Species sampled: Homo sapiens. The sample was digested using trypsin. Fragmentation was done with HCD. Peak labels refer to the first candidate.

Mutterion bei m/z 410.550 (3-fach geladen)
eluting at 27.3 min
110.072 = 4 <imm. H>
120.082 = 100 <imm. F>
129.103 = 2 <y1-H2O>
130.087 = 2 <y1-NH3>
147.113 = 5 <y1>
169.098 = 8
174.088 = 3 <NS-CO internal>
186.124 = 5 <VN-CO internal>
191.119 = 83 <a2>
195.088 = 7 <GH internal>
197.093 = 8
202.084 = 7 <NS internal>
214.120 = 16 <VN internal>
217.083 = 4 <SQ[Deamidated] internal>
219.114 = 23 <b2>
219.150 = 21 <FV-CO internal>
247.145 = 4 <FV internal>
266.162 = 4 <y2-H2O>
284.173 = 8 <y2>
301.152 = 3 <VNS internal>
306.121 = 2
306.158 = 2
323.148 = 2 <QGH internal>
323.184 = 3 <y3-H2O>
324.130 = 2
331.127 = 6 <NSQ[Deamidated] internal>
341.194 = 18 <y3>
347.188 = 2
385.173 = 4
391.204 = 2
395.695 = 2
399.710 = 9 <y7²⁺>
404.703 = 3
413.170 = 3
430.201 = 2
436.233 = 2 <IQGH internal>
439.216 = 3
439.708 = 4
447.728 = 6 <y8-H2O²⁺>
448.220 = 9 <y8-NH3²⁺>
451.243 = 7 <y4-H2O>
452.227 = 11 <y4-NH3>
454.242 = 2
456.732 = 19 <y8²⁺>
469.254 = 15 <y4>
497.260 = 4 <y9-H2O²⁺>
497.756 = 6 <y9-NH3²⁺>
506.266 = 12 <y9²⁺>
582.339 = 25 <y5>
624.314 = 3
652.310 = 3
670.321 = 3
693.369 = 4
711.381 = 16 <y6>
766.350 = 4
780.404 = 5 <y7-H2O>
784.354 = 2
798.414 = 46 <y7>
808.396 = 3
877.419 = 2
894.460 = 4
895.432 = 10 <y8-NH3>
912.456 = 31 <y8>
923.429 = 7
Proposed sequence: AFVNSQ[Deamidated]IQGHK (confidence 99%)
Mods: deamidation on Q6; Chemical formula: C54H84N16O17; Monoisotopic mass: 1228.6200 Da; Bond coverage: 9 of 10; Protein: Sorting nexin-8 (SNX8, Q9Y5X2); Residues: 417-427; Precursor neutral mass: 1228.628 Da